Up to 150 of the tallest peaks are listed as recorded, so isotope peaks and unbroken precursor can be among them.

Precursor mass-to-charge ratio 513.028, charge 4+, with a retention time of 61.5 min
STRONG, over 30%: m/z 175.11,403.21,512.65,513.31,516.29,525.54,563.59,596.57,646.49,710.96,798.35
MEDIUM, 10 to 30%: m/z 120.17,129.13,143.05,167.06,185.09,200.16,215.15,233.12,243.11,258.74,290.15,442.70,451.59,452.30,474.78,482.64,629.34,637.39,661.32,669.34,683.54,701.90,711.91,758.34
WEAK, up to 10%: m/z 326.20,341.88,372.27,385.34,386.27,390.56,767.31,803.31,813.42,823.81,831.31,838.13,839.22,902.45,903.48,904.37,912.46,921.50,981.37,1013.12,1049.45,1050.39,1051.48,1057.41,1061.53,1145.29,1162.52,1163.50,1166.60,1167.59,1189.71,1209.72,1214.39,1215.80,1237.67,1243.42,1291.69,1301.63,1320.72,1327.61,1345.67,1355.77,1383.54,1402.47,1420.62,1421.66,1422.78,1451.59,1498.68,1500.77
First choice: EASHRHLAFIEEILLDR (confidence 99%)
Molecular formula: C91H145N27O27 | Monoisotopic mass: 2048.0803 Da | Share of listed intensity explained: 50% | Bond coverage: 10 of 16 | Residues whose order the peaks leave open: E1-L7
Fragment matches:
ion	m/z
y1	175.11
y2	290.15
y3	403.21
y4	516.29
y4++	258.74
y5	629.34
y6	758.34
b7	831.31
b8	902.45
b8++	451.59
b9	1049.45
b9++	525.54
b10	1162.52
b11++	646.49
b12++	710.96
b13++	767.31
b14++	823.81
b8-H2O++	442.70
b11-H2O++	637.39
b12-H2O++	701.90
a7	803.31
Imm-F	120.17
b8 iso1	903.48
b9 iso1	1050.39
b10 iso1	1163.50

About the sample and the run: Protein cleavage by trypsin. Instrument: Orbitrap Fusion (fragmentation by HCD). Fragment m/z values are accurate only to about 0.5.